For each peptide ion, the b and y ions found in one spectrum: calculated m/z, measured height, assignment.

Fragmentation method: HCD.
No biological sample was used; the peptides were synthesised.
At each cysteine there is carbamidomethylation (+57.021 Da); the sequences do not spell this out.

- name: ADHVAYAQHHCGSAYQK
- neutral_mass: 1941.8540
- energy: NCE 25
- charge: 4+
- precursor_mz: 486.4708
mz I(rel) annotation
147.113 30 y1
187.071 15 b2
255.140 7 y4²⁺
275.171 11 y2
324.130 37 b3
329.153 11 b6²⁺
363.163 6 y9³⁺
364.672 9 b7²⁺
405.849 7 y10³⁺
407.182 45 y7²⁺
423.199 29 b4
428.701 5 b8²⁺
429.528 30 y11³⁺
430.853 17 b11³⁺
438.235 38 y3
449.860 33 b12³⁺
475.711 34 y8²⁺
478.870 46 b13³⁺
483.882 26 y12³⁺
494.236 52 b5
497.230 14 b9²⁺
502.549 26 b14³⁺
507.561 30 y13³⁺
509.272 41 y4
540.584 33 y14³⁺
544.241 100 y9²⁺
556.904 10 b15³⁺
565.760 25 b10²⁺
586.271 86 y15³⁺
596.304 26 y5
599.590 13 b16³⁺
608.270 43 y10²⁺
624.613 37 y16³⁺
643.788 81 y11²⁺
653.325 25 y6
657.299 41 b6
674.286 7 b12²⁺
717.802 16 b13²⁺
725.320 33 y12²⁺
728.336 16 b7
753.321 39 b14²⁺
760.839 19 y13²⁺
810.373 9 y14²⁺
813.356 12 y7
834.852 21 b15²⁺
950.415 11 y8
//

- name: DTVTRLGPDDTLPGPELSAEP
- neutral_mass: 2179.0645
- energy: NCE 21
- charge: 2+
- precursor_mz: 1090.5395
mz I(rel) annotation
116.071 5 y1
245.113 3 y2
403.182 4 y4
516.266 4 y5
573.299 7 b5
686.383 9 b6
742.362 5 y7
743.405 9 b7
832.910 7 b16²⁺
889.452 13 b17²⁺
896.436 94 y9
932.968 17 y18²⁺
955.484 3 b9
968.487 16 b19²⁺
1009.520 6 y10
1033.008 100 b20²⁺
1033.026 100 y20²⁺
1070.511 4 b10
1171.559 7 b11
1284.643 83 b12
1438.717 4 b14
//

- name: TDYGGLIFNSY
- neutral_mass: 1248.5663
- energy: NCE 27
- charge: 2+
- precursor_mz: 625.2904
mz I(rel) annotation
182.081 100 y1
217.082 22 b2
269.113 48 y2
383.156 8 y3
530.225 19 y4
607.272 50 b6
643.309 8 y5
720.356 23 b7
867.425 9 b8
//

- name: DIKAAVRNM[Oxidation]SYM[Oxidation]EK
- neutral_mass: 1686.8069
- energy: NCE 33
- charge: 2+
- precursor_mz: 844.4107
mz I(rel) annotation
147.113 70 y1
229.118 29 b2
276.155 61 y2
423.191 82 y3
428.250 100 b4
499.287 36 b5
633.319 26 b11²⁺
673.286 30 y5
730.355 58 y12²⁺
754.457 22 b7
786.897 58 y13²⁺
868.500 30 b8
1015.535 16 b9
1090.466 20 y8
1189.534 18 y9
1260.571 25 y10
1265.631 50 b11
1541.709 15 b13
//